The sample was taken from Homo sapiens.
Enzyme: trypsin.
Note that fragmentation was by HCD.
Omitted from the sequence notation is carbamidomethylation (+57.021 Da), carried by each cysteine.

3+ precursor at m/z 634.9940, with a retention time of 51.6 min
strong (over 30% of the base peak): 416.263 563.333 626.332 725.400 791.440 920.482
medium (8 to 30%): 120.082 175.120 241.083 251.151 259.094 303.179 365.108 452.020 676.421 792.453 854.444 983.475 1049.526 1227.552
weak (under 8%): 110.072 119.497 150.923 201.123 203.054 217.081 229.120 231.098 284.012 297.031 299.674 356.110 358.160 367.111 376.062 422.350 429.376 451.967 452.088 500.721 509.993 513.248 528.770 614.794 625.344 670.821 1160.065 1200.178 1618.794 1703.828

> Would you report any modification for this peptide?
Yes. Modification(s): deamidation on N3.

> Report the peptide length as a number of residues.
15 residues in total.

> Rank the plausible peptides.
LHN[Deamidated]FLVEEEDLFLQR (confidence 99%)

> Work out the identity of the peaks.
110.072 = immonium H; 120.082 = immonium F; 175.120 = y1; 201.123 = int. VE-CO; 229.120 = int. VE; 231.098 = int. EE-CO; 241.083 = int. EE-H2O; 251.151 = b2; 259.094 = int. EE; 303.179 = y2; 358.160 = int. VEE; 416.263 = y3; 513.248 = b4; 563.333 = y4; 626.332 = b5; 670.821 = b11++; 676.421 = y5; 725.400 = b6; 791.440 = y6; 854.444 = b7; 920.482 = y7; 983.475 = b8; 1049.526 = y8; 1227.552 = b10

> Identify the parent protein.
E3 ubiquitin-protein ligase TRIM4 (TRIM4, Q9C037), residues 206 to 220.

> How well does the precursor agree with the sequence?
The theoretical m/z is 634.9914, which gives an error of +4.1 ppm.

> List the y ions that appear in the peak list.
y1, y2, y3, y4, y5, y6, y7 and y8.